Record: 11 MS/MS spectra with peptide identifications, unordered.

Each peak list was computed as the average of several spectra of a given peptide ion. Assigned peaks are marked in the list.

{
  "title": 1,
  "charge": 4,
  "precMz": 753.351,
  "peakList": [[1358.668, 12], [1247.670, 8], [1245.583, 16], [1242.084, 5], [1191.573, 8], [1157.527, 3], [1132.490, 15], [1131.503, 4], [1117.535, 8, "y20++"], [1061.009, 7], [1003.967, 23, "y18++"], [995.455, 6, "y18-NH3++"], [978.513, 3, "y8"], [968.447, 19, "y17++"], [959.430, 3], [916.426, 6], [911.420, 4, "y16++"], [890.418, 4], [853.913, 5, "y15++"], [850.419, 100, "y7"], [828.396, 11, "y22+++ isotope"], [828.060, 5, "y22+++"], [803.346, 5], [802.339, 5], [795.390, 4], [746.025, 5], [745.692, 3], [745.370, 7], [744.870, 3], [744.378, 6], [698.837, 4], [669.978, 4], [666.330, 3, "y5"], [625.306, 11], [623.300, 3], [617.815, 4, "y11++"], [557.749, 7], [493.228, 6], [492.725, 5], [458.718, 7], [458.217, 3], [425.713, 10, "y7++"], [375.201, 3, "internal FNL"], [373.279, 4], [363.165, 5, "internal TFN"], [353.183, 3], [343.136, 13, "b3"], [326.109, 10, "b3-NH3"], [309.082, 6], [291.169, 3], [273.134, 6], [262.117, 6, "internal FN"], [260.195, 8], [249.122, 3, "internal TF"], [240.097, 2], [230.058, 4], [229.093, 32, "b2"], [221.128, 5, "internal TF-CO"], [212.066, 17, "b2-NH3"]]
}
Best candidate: NNNWTFNLANDDNKDANAKPSAWSFR [very likely]
PTMs: none
Share of listed intensity explained: 58%
Protein: AsmA family protein YhjG (yhjG, P37645)

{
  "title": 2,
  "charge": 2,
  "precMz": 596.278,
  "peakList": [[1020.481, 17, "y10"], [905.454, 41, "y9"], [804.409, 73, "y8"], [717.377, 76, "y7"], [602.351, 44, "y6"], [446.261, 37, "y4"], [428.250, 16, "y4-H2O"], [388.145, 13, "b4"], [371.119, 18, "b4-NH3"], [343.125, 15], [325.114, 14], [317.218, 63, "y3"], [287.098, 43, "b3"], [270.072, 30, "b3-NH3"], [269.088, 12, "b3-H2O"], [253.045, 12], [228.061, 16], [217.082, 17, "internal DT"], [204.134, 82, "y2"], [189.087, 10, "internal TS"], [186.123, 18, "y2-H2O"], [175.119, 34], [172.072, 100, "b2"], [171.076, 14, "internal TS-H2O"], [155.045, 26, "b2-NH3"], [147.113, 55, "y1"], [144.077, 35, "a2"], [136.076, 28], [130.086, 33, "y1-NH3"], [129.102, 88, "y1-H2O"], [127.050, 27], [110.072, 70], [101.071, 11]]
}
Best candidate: NGDTSN(deam)GVELGK [near certain]
PTMs: deamidation on N6
Share of listed intensity explained: 81%
Protein: ATP-dependent Clp protease ATP-binding subunit ClpX (clpX, P0A6H1)

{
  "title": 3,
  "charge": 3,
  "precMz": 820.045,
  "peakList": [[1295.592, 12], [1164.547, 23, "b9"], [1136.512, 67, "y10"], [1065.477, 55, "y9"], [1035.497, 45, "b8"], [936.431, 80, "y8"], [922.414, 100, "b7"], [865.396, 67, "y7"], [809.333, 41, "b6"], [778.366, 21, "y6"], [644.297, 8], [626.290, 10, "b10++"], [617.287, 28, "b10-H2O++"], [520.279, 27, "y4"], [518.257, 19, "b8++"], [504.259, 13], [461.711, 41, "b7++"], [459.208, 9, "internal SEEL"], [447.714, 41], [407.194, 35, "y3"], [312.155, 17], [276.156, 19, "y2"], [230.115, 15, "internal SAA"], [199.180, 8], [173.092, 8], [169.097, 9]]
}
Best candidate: NEWHQNLIESAAEASEELMEK [near certain]
PTMs: none
Share of listed intensity explained: 86%
Protein: Elongation factor G (fusA, P0A6M8)

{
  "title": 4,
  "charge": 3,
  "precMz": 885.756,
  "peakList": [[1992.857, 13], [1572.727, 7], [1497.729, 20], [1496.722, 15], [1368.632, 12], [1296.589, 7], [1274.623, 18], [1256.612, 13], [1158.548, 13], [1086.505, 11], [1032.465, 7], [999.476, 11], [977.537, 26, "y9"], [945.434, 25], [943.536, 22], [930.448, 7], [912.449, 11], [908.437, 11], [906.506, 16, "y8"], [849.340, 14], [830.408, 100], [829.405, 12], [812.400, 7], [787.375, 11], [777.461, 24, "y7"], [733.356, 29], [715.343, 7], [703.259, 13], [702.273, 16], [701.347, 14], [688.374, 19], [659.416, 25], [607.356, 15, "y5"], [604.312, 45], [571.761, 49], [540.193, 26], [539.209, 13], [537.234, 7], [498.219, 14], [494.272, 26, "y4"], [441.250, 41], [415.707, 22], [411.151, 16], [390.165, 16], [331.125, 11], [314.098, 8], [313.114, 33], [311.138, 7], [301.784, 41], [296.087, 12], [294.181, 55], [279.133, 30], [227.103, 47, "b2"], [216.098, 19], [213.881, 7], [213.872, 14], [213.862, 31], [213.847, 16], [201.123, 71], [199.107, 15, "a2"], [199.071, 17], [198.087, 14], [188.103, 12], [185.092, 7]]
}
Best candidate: PEDLRVEEIN(deam)DDN(deam)HAEGLIGYVR [very likely]
PTMs: deamidation on N10 and deamidation on N13
Share of listed intensity explained: 13%
Protein: Spermidine/putrescine import ATP-binding protein PotA (potA, P69874)

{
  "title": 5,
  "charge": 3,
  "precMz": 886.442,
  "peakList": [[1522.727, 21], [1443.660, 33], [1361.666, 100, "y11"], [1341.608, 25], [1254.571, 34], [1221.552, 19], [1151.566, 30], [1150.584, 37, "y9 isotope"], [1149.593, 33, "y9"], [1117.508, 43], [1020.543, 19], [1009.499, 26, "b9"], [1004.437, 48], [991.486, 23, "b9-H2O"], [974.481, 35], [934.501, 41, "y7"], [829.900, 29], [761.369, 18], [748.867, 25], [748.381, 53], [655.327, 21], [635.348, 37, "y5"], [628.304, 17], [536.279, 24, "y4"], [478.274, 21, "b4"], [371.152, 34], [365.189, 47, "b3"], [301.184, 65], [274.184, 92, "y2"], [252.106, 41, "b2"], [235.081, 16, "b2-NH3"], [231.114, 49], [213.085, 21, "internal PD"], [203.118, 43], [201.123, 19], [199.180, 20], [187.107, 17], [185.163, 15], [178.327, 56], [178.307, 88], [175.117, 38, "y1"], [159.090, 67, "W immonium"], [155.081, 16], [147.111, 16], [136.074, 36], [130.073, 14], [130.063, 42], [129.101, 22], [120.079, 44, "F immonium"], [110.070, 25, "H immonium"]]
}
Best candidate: NHLLTNTNTWTPDSQWLVFDVR [near certain]
PTMs: none
Share of listed intensity explained: 42%
Protein: Uncharacterized protein YidR (yidR, P31455)

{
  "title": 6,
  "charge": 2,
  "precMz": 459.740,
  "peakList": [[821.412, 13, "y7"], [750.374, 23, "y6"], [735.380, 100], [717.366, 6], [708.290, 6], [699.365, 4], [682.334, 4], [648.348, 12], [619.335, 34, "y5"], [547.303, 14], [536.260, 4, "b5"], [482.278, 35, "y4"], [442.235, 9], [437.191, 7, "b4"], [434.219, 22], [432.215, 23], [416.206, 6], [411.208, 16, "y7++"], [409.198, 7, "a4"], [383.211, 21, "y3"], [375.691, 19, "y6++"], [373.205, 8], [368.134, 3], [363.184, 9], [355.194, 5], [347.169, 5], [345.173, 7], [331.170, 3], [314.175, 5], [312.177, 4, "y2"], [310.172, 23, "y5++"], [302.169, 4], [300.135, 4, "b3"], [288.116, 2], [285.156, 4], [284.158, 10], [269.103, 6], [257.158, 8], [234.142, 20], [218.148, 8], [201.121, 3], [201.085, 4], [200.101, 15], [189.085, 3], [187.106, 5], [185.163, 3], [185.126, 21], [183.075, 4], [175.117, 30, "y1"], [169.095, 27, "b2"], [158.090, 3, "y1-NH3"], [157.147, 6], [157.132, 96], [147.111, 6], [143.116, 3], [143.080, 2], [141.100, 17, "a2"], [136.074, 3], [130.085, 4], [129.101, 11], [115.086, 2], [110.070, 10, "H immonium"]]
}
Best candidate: PAMHVAHR [near certain]
PTMs: none
Share of listed intensity explained: 37%
Protein: Formate-dependent phosphoribosylglycinamide formyltransferase (purT, P33221)

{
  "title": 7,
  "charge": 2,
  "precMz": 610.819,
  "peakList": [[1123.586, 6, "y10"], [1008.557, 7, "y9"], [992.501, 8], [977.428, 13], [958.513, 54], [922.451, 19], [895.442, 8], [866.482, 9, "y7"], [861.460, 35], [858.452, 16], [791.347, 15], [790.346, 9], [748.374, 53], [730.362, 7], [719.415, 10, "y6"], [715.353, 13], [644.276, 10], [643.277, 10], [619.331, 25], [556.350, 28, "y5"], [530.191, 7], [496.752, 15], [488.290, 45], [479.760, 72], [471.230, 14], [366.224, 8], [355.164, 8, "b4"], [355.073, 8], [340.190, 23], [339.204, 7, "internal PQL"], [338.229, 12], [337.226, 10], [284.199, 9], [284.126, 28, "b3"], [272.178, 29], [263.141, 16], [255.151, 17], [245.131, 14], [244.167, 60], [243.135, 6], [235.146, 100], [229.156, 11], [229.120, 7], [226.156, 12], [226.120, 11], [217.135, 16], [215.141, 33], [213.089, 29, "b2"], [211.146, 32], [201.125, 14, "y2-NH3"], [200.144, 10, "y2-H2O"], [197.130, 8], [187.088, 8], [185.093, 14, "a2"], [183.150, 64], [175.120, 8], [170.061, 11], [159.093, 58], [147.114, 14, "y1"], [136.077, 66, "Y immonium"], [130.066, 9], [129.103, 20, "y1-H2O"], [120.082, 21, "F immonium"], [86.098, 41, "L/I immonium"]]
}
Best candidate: PDAAFYPQLAK [near certain]
PTMs: none
Share of listed intensity explained: 24%

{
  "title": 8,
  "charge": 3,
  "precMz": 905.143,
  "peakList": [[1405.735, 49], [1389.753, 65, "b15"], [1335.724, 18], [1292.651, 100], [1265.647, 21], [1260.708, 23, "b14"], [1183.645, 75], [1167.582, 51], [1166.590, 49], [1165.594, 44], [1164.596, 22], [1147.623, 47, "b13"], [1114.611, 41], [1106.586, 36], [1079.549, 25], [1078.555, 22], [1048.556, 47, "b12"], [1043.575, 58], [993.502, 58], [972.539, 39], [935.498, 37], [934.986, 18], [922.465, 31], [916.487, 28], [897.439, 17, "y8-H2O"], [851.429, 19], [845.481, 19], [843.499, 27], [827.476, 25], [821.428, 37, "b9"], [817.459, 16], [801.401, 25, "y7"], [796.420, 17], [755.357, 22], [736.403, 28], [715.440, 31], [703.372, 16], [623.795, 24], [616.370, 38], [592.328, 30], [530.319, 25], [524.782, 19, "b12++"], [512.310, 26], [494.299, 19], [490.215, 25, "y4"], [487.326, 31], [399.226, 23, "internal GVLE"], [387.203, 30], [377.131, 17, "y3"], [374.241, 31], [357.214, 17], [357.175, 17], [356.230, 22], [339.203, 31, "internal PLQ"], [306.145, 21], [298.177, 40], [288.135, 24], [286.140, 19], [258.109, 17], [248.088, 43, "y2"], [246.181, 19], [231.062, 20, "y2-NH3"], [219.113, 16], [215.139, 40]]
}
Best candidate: NVHLSGGVGIGGVLEPLQANPTIIEDN [very likely]
PTMs: none
Share of listed intensity explained: 22%
Protein: 2,3,4,5-tetrahydropyridine-2,6-dicarboxylate N-succinyltransferase (dapD, P0A9D8)
Likely interfering peptide: LTTLTPFAPALTDEQAAEQVEIQVK/3 at m/z 905.15, with 215.139 -> b2, 246.181 -> y2, 374.241 -> y3, 487.326 -> y4, 530.319 -> b5, 616.370 -> y5, 715.440 -> y6, 843.499 -> y7, 845.481 -> b8, 972.539 -> y8, 1043.575 -> y9, 1114.611 -> y10

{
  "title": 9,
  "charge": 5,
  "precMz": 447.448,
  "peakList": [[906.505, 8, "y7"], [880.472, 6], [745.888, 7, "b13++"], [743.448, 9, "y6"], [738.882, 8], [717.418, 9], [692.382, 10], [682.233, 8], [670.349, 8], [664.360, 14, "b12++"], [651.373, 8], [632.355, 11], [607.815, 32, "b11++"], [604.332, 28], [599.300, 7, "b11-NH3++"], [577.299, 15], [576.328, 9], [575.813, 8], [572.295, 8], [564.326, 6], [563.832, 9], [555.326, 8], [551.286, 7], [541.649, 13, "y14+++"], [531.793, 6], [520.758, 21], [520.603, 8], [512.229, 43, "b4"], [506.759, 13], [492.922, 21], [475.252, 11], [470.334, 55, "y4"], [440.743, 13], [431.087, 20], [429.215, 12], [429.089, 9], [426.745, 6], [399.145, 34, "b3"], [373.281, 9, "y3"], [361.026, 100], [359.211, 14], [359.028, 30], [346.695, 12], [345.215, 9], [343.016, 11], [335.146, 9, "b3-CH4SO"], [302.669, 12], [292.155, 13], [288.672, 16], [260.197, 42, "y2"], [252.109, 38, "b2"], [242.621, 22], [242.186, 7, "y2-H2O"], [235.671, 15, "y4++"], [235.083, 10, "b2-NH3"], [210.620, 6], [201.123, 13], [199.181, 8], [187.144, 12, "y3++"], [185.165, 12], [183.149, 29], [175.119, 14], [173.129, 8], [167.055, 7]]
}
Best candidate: NHM(ox)LVGGVRPHLYC(cam)LPILK [near certain]
PTMs: oxidation on M3 and carbamidomethylation on C14
Share of listed intensity explained: 36%
Protein: Dihydroorotase (pyrC, P05020)

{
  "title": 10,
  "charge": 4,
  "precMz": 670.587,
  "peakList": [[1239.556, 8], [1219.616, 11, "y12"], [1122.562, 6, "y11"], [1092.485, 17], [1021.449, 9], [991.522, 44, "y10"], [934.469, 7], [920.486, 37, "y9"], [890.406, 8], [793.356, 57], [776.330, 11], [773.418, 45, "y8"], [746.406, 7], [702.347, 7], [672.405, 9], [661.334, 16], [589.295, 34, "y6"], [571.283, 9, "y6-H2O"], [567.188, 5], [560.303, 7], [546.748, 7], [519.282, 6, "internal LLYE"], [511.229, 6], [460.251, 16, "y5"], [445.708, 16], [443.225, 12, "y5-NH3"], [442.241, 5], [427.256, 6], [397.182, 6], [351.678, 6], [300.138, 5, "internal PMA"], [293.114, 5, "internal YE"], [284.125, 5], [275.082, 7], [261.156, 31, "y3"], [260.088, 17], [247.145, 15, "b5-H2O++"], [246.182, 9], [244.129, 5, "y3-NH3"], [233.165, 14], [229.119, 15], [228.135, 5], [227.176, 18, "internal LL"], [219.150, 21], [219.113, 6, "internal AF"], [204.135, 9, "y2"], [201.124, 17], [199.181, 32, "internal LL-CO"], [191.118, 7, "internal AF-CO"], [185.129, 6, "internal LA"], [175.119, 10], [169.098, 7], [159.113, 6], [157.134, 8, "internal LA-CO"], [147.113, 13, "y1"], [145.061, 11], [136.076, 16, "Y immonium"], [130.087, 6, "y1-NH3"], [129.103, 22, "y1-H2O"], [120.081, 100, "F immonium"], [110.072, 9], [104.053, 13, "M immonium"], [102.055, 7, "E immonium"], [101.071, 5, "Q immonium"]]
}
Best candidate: PDGKLRLLYEC(cam)N(deam)PMAFLAEQAGGK [very likely]
PTMs: carbamidomethylation on C11 and deamidation on N12
Share of listed intensity explained: 59%
Protein: Fructose-1,6-bisphosphatase class 1 (fbp, P0A993)

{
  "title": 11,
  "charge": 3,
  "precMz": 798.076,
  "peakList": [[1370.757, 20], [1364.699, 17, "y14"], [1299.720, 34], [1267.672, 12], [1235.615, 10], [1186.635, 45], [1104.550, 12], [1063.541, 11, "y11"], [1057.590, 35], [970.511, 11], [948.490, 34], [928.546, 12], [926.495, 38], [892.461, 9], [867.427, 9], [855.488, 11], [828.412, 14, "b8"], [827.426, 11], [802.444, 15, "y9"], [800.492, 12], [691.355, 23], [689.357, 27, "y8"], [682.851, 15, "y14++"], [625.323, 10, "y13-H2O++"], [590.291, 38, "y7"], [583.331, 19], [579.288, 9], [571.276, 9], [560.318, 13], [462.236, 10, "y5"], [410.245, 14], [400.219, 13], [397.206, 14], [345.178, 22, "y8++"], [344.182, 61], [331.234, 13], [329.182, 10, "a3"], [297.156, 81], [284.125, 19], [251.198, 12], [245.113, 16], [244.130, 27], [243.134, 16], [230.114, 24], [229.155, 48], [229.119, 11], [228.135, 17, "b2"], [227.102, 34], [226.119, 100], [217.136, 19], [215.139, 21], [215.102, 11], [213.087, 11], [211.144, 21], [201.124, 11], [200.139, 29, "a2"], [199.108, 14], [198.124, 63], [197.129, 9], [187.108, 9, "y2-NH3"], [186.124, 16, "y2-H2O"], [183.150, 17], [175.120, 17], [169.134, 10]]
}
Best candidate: NIETADLALSPGFNFLVGANGSGK [very likely]
PTMs: none
Share of listed intensity explained: 19%
Protein: DNA replication and repair protein RecF (recF, P0A7H0)

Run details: organism=Escherichia coli. Fragmentation was carried out by HCD.